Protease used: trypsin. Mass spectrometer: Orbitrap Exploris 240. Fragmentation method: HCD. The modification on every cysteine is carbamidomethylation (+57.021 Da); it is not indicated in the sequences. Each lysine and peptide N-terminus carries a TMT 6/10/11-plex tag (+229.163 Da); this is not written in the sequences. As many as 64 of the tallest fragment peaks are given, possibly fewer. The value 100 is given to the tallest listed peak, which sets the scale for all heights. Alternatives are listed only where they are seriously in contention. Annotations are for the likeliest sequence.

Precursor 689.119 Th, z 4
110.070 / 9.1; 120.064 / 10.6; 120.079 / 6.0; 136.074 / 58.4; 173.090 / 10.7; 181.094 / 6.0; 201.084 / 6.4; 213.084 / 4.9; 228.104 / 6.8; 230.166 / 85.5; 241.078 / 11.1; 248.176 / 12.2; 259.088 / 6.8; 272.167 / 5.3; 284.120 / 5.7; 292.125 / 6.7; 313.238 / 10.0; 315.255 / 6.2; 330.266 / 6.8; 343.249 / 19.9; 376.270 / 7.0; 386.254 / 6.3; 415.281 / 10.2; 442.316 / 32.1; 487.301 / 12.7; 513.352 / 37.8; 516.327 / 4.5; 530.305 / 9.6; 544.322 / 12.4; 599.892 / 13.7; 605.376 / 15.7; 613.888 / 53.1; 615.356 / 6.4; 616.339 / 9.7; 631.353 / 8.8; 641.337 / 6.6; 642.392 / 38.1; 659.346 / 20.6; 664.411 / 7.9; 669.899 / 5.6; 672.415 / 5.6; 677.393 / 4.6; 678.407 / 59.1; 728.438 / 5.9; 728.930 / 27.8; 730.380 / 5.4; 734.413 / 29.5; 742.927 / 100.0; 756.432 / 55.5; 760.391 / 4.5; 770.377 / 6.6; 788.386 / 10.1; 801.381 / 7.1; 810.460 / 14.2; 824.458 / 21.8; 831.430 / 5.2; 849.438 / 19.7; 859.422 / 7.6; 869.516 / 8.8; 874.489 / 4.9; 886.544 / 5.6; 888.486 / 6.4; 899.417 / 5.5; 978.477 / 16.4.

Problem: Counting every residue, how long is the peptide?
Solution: 18 residues long.

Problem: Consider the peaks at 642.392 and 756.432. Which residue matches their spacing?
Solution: It works out to 114.040, which fits asparagine (N) (residue mass 114.043).

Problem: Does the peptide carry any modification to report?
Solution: None.

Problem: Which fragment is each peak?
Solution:
| m/z | ion |
|---|---|
| 120.064 | y1 |
| 677.393 | y4 |
| 734.413 | y5 |
| 849.438 | y6 |
| 978.477 | y7 |
| 343.249 | b1 |
| 442.316 | b2 |
| 513.352 | b3 |
| 642.392 | b4 |
| 756.432 | b5 |
| 869.516 | b6 |
| 613.888 | b7 2+ |
| 678.407 | b8 2+ |
| 742.927 | b9 2+ |
| 824.458 | b10 2+ |
| 888.486 | b11 2+ |
| 173.090 | y2-H2O |
| 831.430 | y6-H2O |
| 605.376 | b7-NH3 2+ |
| 669.899 | b8-NH3 2+ |
| 315.255 | a1 |
| 728.438 | a5 |
| 201.084 | int AE |
| 241.078 | int EE-H2O |
| 259.088 | int EE |
| 292.125 | int YQ |
| 415.281 | int GK |
| 487.301 | int KE |
| 530.305 | int DGK |
| 544.322 | int GKE |
| 615.356 | int GKEA |
| 616.339 | int KEE |
| 659.346 | int EDGK |
| 136.074 | immonium Y |
| 230.166 | whole tag |

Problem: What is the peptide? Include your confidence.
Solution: LVAENLKEEYQEDGKEAT, confident, 99%

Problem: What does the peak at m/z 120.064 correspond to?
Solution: Peak at m/z 120.064, assigned y1: the last residue (T), charge 1+.